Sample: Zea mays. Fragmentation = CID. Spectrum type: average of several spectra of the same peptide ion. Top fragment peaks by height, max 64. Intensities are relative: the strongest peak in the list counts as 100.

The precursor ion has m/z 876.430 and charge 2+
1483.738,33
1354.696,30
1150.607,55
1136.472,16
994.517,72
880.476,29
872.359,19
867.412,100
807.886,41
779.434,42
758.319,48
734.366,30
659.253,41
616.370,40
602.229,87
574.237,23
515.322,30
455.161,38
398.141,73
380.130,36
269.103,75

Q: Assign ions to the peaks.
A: 515.322 (y4+), 616.370 (y5+ +T), 779.434 (y6+ +Y), 880.476 (y7+ +T), 994.517 (y8+ +N), 1150.607 (y10+ +GV), 1354.696 (y12+ +GF), 1483.738 (y13+ +E), 807.886 (y14++ +M), 269.103 (b2+ +HM), 398.141 (b3+ +E), 455.161 (b4+ +G), 602.229 (b5+ +F), 659.253 (b6+ +G), 758.319 (b7+ +V), 872.359 (b8+ +N), 1136.472 (b10+ +TY), 380.130 (b3-H2O+), 574.237 (a5+), 867.412 (prec-H2O++)

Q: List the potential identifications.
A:
1. HMEGFGVNTYTLINR (confidence 99%)